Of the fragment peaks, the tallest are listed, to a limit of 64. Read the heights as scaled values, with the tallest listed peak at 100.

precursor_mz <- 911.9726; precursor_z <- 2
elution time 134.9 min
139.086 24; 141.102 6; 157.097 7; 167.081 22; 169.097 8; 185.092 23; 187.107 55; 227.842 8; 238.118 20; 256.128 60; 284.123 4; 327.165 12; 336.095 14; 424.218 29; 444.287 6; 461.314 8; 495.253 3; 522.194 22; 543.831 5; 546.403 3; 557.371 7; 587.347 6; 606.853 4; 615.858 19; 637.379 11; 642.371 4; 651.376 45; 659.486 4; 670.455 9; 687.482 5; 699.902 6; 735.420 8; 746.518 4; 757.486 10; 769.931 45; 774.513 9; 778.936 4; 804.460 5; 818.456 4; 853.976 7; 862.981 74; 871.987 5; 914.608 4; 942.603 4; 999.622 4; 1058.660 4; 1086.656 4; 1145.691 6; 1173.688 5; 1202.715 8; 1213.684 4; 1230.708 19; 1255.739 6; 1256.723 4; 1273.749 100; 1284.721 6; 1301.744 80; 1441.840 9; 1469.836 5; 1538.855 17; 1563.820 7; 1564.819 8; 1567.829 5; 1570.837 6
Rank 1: [TMTpro]-RLLSPAGSSGAPAS[Phospho]PA
Reliability: high
PTMs: a TMTpro tag on the N-terminus and phosphorylation on S14
Formula: C69[13C]7H129N20[15N]2O27P
Bond coverage: 12 of 15
From protein: Ubiquitin carboxyl-terminal hydrolase 11 (USP11, P51784)
Protein positions: 935-950
Organism: Homo sapiens
Observed mass: 1821.931 Da
Order not fixed by the main ion series: P5-A6, P15-A16
Fragment ions: a11+ at 1273.749 | b11+ at 1301.744 | precursor-H3PO4++ at 862.981 | y3-H3PO4+ at 256.128 | y2+ at 187.107 | b14-H3PO4++ at 769.931 | b11++ at 651.376 | y5-H3PO4+ at 424.218 | internal SP at 185.092 | y5+ at 522.194 | internal SP-H2O at 167.081 | b10+ at 1230.708 | b10++ at 615.858 | b14-H3PO4+ at 1538.855 | y3-H2O+ at 336.095 | y4-H3PO4+ at 327.165 | b4-NH3+ at 757.486 | b3-NH3+ at 670.455 | a13+ at 1441.840 | b4+ at 774.513 | y2-H2O+ at 169.097 | b1+ at 461.314 | a10+ at 1202.715 | b13++ at 735.420 | internal SP-CO at 157.097 | b2-NH3+ at 557.371 | a9+ at 1145.691 | b12++ at 699.902 | b9++ at 587.347 | b11-NH3+ at 1284.721 | b3+ at 687.482 | b9+ at 1173.688 | b8++ at 543.831 | b13+ at 1469.836 | a3+ at 659.486 | a4+ at 746.518 | b15-H3PO4++ at 818.456 | b8+ at 1086.656 | a8+ at 1058.660 | b10-NH3+ at 1213.684 | b7+ at 999.622 | b11-H2O++ at 642.371 | b6+ at 942.603 | a6+ at 914.608 | b10-H2O++ at 606.853 | y6-H3PO4+ at 495.253 | a2+ at 546.403

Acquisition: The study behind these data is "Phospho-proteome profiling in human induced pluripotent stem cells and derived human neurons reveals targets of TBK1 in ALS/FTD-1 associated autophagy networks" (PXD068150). Sample organism: Homo sapiens. Sample conditions: method: TMTpro 18-plex, Orbitrap HCD MS2. Enzyme: trypsin. Fragmentation method: HCD.